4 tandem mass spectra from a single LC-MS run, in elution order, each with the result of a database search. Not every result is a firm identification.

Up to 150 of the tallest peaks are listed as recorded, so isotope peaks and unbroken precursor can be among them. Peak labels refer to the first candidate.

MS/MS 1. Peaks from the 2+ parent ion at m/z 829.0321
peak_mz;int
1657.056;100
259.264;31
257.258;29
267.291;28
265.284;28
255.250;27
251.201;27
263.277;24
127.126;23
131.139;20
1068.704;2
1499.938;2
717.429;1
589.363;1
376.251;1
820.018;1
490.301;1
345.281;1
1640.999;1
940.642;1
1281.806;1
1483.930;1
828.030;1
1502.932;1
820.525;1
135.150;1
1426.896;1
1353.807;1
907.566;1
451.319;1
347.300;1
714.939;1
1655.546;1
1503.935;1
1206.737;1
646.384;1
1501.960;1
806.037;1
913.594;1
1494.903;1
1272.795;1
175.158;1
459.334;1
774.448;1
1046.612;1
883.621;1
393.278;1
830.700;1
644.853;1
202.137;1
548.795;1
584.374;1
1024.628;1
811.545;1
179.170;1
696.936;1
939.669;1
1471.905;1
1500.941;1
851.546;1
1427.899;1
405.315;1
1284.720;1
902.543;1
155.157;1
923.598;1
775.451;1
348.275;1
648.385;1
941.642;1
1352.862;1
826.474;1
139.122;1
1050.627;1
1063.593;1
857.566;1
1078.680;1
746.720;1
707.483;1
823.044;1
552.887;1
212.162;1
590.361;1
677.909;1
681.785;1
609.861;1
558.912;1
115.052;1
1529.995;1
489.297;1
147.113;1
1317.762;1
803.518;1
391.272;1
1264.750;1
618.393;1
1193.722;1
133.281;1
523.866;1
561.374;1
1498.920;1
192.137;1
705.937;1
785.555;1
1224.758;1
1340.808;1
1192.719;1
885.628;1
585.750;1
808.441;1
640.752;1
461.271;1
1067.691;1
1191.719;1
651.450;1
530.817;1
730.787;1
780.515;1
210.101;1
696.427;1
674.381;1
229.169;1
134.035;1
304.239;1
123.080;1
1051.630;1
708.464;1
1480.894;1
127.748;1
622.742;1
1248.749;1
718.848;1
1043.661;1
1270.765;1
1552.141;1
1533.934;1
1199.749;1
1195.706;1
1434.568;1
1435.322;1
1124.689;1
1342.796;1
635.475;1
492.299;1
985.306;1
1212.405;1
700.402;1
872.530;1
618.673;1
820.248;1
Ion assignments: 451.32 y_1 +K[+304.2071]; 883.62 y_2 +K[+304.2071]; 940.64 y_3 +G; 1068.70 y_5 +GA; 1281.81 y_7 +NV; 376.25 b_1 +[+304.2071]-A; 490.30 b_2 +N; 589.36 b_3 +V; 646.38 b_4 +G; 717.43 b_5 +A; 774.45 b_6 +G; 1206.74 b_7 +K[+304.2071]; 700.40 b_5-NH3; 561.37 a_3; 618.39 a_4; 820.02 parent-H2O 2+; 1657.06 parent; 127.13 tag reporter; 131.14 tag reporter; 135.15 tag reporter; 590.36 b_3 13C; 775.45 b_6 13C; 820.53 parent-H2O 2+ 13C; 941.64 y_3 13C
ID: [+304.2071]-ANVGAGK[+304.2071]K[+304.2071]
ID confidence: 90%
Competing matches: -
Mods: a TMTpro tag on the N-terminus, a TMTpro tag on K7 and a TMTpro tag on K8
Error: -0.5 ppm

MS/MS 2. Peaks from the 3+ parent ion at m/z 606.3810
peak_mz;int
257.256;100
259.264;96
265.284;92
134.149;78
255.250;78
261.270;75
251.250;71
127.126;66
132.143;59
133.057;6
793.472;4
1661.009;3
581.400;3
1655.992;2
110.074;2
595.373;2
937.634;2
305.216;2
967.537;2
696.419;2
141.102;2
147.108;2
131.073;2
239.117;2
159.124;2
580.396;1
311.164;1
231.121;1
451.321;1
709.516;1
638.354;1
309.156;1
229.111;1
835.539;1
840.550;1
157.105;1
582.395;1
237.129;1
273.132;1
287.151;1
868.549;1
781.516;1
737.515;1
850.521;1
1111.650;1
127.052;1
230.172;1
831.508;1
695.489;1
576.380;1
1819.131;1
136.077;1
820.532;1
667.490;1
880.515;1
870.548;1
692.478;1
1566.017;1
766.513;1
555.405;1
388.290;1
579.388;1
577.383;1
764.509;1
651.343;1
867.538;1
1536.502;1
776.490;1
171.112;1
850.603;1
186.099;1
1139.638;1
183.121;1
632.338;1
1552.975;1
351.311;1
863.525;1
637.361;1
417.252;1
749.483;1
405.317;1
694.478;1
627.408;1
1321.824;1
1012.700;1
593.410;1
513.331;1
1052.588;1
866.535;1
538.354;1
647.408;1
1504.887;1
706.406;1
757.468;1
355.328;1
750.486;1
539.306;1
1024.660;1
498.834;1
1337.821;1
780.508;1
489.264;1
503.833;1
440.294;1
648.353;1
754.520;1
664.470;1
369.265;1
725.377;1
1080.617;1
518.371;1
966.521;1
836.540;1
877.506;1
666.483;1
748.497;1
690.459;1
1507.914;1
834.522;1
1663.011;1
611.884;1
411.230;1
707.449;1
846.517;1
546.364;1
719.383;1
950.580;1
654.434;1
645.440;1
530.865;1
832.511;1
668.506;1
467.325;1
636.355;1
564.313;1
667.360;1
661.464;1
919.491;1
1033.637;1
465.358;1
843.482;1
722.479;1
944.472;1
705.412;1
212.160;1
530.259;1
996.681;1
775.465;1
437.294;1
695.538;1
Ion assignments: 451.32 y_1 +K[+304.2071]; 538.35 y_2 +S; 595.37 y_3 +G; 696.42 y_4 +T; 793.47 y_5 +P; 880.52 y_6 +S; 967.54 y_7 +S; 1080.62 y_8 +I; 737.52 b_1 +[+304.2071]-K[+304.2071]; 369.27 b_1 2+; 850.60 b_2 +I; 937.63 b_3 +S; 1024.66 b_4 +S; 611.88 b_6 2+ +PT; 775.47 y_5-H2O; 503.83 b_4-H2O 2+; 709.52 a_1; 305.22 whole tag; 127.13 tag reporter; 132.14 tag reporter; 134.15 tag reporter
ID: [+304.2071]-K[+304.2071]ISSPTGSK[+304.2071]
ID confidence: 90%
Competing matches: -
Mods: a TMTpro tag on the N-terminus, a TMTpro tag on K1 and a TMTpro tag on K9
Error: -1.5 ppm

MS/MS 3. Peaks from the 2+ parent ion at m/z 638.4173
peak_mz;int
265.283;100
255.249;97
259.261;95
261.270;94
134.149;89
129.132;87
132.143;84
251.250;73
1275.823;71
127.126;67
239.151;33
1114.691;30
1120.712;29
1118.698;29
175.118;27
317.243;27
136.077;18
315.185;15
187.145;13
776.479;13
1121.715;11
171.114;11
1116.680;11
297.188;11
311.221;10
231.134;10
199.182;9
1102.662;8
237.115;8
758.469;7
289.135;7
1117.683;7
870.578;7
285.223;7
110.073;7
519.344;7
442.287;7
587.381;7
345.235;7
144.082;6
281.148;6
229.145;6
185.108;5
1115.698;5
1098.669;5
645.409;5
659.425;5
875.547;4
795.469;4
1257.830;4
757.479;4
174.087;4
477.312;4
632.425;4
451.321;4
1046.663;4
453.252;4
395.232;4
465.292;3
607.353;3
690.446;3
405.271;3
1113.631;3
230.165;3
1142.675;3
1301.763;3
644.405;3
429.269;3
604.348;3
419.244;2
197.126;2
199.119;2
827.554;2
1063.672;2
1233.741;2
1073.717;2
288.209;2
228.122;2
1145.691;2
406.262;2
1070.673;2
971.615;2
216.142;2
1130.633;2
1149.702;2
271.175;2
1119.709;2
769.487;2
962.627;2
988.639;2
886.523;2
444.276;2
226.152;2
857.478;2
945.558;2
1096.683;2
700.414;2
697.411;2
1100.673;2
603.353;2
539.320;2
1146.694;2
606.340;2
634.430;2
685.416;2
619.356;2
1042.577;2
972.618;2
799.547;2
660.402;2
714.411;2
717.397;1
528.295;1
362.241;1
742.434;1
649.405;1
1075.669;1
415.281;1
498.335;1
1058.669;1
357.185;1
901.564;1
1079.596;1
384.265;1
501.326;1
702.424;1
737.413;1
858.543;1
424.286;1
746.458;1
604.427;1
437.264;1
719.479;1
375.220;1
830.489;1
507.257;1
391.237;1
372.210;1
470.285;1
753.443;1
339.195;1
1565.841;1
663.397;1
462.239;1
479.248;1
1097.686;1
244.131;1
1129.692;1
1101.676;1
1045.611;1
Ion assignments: 175.12 y_1 +R; 587.38 y_5; 644.41 y_6 +G; 757.48 y_7 +I; 870.58 y_8 +L; 406.26 b_1 +[+304.2071]-T; 519.34 b_2 +L; 632.43 b_3 +I; 776.48 b_5 +GS; 875.55 b_6 +V; 988.64 b_7 +L; 271.18 y_2-NH3; 384.27 y_3-NH3; 501.33 b_2-H2O; 758.47 b_5-H2O; 604.43 a_3; 1275.82 parent; 127.13 tag reporter; 129.13 tag reporter; 132.14 tag reporter; 134.15 tag reporter
ID: [+304.2071]-TLIGSVLLR
ID confidence: 90%
Competing matches: -
Mods: a TMTpro tag on the N-terminus
Error: -3.6 ppm
Organism: Cricetulus griseus

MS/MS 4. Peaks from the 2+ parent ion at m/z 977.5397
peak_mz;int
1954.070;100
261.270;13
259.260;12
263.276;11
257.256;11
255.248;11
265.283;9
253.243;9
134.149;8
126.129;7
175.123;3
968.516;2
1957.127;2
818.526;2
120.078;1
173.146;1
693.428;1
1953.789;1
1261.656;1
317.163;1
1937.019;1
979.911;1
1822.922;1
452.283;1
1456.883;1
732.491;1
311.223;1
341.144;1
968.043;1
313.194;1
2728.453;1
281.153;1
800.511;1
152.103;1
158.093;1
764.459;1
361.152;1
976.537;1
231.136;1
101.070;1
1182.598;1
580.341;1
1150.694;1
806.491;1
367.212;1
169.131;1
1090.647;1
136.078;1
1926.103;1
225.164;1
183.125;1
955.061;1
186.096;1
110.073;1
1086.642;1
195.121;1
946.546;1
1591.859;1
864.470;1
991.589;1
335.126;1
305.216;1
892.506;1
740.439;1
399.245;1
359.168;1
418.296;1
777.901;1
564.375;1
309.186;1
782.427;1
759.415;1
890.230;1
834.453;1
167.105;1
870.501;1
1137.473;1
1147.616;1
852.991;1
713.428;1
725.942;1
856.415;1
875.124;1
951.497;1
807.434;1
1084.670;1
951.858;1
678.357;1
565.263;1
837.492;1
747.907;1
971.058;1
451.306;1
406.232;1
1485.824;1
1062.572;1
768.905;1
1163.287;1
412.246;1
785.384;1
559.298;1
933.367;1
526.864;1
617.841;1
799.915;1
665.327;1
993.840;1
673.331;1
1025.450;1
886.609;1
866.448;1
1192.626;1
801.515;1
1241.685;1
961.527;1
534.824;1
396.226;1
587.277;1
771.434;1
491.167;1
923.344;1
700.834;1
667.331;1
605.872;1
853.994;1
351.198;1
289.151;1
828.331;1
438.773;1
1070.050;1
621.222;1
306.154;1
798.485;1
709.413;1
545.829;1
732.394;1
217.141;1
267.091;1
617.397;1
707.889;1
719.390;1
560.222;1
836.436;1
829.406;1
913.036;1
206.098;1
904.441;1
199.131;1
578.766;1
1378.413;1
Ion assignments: 678.36 y_6; 1062.57 y_10; 1261.66 y_12 +AQ; 452.28 b_1 +[+304.2071]-F; 580.34 b_2 +Q; 693.43 b_3 +I; 764.46 b_4 +A; 892.51 b_5 +Q; 991.59 b_6 +V; 1090.65 b_7 +V; 158.09 y_1-NH3; 1954.07 parent; 101.07 immonium Q; 120.08 immonium F; 305.22 whole tag; 126.13 tag reporter; 134.15 tag reporter
ID: [+304.2071]-FQIAQVVGESTAMLR
ID confidence: 60%
Competing matches: -

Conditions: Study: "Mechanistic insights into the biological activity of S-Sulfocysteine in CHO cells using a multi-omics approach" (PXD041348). Source organism: Cricetulus griseus. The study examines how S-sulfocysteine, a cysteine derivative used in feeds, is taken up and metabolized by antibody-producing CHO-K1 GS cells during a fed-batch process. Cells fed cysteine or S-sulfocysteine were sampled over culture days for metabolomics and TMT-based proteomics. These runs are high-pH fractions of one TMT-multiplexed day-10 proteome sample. Recorded for this sample: run type: fraction series; strain: CHO-K1 GS; material: cells; extract: tryptic peptides, high pH reversed-phase fraction; fraction: fraction 4. Proteolysis: trypsin. The experiment used timsTOF Pro as its mass spectrometer.